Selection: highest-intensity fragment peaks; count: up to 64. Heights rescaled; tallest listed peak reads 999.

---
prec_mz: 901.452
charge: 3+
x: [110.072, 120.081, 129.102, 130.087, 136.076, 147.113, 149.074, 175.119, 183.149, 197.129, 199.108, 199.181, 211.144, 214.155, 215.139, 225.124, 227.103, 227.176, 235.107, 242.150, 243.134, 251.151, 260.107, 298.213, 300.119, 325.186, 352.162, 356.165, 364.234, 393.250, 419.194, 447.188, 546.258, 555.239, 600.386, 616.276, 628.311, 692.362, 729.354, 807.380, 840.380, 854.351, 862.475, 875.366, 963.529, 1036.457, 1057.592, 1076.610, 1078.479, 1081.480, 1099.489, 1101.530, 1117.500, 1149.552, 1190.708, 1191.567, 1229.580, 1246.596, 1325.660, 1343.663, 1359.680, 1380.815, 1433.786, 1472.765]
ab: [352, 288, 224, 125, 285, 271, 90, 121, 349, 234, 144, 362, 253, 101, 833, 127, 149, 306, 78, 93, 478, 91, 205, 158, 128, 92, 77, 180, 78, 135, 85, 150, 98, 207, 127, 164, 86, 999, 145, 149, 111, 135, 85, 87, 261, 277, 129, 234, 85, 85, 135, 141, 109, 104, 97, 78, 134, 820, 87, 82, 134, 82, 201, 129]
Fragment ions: 147.113 -> y1 +K, 393.250 -> y3 +FV, 197.129 -> y3(2+), 692.362 -> y6 +PSD, 1036.457 -> y9 +NDD, 1149.552 -> y10 +L, 1246.596 -> y11 +P, 1359.680 -> y12 +L, 1472.765 -> y13 +L, 243.134 -> b2 +EL, 1117.500 -> b9, 1343.663 -> b11 +IL, 129.102 -> y1-18, 130.087 -> y1-17, 1229.580 -> y11-17, 225.124 -> b2-18, 356.165 -> b3-18, 1099.489 -> b9-18, 1325.660 -> b11-18, 215.139 -> a2, 183.149 -> int. LP-28, 199.181 -> int. IL-28, 211.144 -> int. LP, 227.176 -> int. IL, 251.151 -> int. HI, 260.107 -> int. MQ, 300.119 -> int. DPS, 325.186 -> int. PLN, 352.162 -> int. DVH, 364.234 -> int. HIL, 447.188 -> int. PSDF, 546.258 -> int. PSDFV, 555.239 -> int. PLNDD, 110.072 -> imm. H, 120.081 -> imm. F, 136.076 -> imm. Y
Sequences that fit: {"ELMQTYDVHILLPLNDDPSDFVK": "almost certain"}
Elemental formula: C122H188N28O39S; Bonds covered: 10 of 22; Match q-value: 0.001; Neutral mass: 2701.334 Da; Order not shown by the fragments: E1-L2, M3-H9, N15-D17, P18-D20, F21-V22

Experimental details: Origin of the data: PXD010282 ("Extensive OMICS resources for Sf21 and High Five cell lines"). The study's record names Spodoptera frugiperda and Trichoplusia ni. Recorded for this sample: strain: Sf21; material: cells; extract: tryptic peptides, high pH reversed-phase prefractionated; method: MaxQuant Andromeda peak list, HCD FTMS. Digestion enzyme: trypsin. Multiply charged fragments may be listed at their singly charged m/z, since the data were charge-deconvoluted.